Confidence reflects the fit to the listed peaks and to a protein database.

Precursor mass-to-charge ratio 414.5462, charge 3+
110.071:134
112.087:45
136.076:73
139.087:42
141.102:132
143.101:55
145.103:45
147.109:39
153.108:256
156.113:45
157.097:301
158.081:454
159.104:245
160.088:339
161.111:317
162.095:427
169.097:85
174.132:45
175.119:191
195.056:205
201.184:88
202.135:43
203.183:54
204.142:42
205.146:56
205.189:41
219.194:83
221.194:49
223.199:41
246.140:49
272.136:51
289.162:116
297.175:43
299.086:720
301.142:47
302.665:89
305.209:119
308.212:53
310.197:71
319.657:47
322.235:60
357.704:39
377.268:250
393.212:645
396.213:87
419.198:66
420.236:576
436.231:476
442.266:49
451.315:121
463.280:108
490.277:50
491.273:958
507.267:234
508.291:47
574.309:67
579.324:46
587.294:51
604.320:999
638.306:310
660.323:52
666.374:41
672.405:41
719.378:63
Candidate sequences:
1) [+304.2054]-N[+0.9840]AM[+15.9949]PAFGGR 0.99
Mods: an iTRAQ 8-plex tag on the N-terminus, deamidation on N1 and oxidation on M3
Chemical formula: C46[13C]7H84N15[15N]O16S
Mass error: -0.8 ppm
Matched intensity: 45%
Bonds covered: 7 of 8
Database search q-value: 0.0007
Observed mass: 1240.617 Da
Order taken from the database: none
Peaks accounted for:
110.071:134 ?
112.087:45 imm. R-NH3
136.076:73 ?
139.087:42 ?
141.102:132 ?
143.101:55 ?
145.103:45 ?
147.109:39 ?
153.108:256 ?
156.113:45 ?
157.097:301 ?
158.081:454 ?
159.104:245 ?
160.088:339 ?
161.111:317 ?
162.095:427 ?
169.097:85 ?
174.132:45 ?
175.119:191 y1
195.056:205 ?
201.184:88 ?
202.135:43 ?
203.183:54 ?
204.142:42 ?
205.146:56 ?
205.189:41 ?
219.194:83 ?
221.194:49 ?
223.199:41 ?
246.140:49 ?
272.136:51 y3-NH3
289.162:116 y3
297.175:43 ?
299.086:720 ?
301.142:47 ?
302.665:89 y6++
305.209:119 ?
308.212:53 ?
310.197:71 ?
319.657:47 ?
322.235:60 ?
357.704:39 ?
377.268:250 ?
393.212:645 precursor-CH4SO+++
396.213:87 ?
419.198:66 y4-NH3
420.236:576 b1
436.231:476 y4
442.266:49 ?
451.315:121 ?
463.280:108 a2
490.277:50 ?
491.273:958 b2
507.267:234 y5
508.291:47 ?
574.309:67 ?
579.324:46 ?
587.294:51 y6-NH3
604.320:999 y6
638.306:310 b3
660.323:52 ?
666.374:41 ?
672.405:41 ?
719.378:63 ?

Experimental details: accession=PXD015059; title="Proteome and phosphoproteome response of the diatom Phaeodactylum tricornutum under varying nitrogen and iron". The sample material stems from Phaeodactylum tricornutum. Recorded for this sample: material: cells. Protease used: trypsin. Acquired on LTQ Orbitrap Velos.